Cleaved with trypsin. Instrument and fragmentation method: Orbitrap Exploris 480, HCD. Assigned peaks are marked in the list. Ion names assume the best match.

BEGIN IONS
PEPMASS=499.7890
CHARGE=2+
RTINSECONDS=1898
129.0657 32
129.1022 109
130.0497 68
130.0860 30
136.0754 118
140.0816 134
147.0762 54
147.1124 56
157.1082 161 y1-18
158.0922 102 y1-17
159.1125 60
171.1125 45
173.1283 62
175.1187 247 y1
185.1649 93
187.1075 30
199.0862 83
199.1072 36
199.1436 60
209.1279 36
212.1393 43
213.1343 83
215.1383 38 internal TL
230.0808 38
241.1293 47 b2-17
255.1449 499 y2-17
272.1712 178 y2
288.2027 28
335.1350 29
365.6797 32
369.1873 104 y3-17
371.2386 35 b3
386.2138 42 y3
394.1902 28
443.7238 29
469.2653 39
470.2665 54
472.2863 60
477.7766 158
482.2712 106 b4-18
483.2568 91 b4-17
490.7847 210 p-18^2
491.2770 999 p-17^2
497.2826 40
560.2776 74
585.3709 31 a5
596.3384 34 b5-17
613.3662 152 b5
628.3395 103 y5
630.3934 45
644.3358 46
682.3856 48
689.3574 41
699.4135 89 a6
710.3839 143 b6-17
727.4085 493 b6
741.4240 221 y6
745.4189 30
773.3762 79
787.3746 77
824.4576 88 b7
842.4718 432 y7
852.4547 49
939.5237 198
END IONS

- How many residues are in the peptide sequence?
  8 residues.

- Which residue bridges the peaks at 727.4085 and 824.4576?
  It works out to 97.0491, which fits proline (P) (residue mass 97.0528).

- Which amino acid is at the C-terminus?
  Arginine, symbol R.

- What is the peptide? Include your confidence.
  {"RTLEINPR": 0.99}

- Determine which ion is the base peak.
  At m/z 491.2770 the ion is p-17^2, which denotes the whole peptide after loss of ammonia.